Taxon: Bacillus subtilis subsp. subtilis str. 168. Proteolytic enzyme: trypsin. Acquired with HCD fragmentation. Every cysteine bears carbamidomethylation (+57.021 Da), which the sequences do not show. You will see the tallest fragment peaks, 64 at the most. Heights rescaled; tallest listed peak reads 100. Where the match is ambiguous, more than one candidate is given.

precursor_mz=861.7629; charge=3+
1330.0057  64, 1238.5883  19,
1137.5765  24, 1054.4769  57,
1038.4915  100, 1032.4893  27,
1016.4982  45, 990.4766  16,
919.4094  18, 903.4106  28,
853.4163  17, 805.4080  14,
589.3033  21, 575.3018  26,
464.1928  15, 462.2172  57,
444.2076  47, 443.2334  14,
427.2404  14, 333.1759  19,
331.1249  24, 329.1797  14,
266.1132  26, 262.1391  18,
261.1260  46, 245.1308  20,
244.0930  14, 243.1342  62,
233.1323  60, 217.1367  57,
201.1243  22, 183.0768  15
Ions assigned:
y2	262.1391
y3	333.1759
y4	462.2172
y5	575.3018
y7	853.4163
y9	1038.4915
y10	1137.5765
y11	1238.5883
b2	261.1260
b5	589.3033
b8	919.4094
b9	1032.4893
y4-H2O	444.2076
b4-H2O	443.2334
a2	233.1323
int(IS)	201.1243
int(MI-CO)	217.1367
int(LE)	243.1342
int(DQ)	244.0930
int(MI)	245.1308
int(SLQ)	329.1797
int(QSD)	331.1249
int(GQFM)	464.1928
Candidate: M(ox)ISLQSDQLLEATVGQFMIEADK 99%
PTMs: oxidation on M1 | Molecular formula: C111H183N27O39S2 | Error: +2.4 ppm | Share of listed intensity explained: 73% | Backbone bonds with an ion: 12 of 22 | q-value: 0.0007 | Protein: Cyclic di-AMP receptor B (darB, O31698) | Position in protein: 1-23 | Protein's organism: Bacillus subtilis | Precursor neutral mass: 2582.267 Da | Order not fixed by the main ion series: M1-I2, S3-Q5, S6-Q8, L10-A12, G15-Q16, F17-M18, D22-K23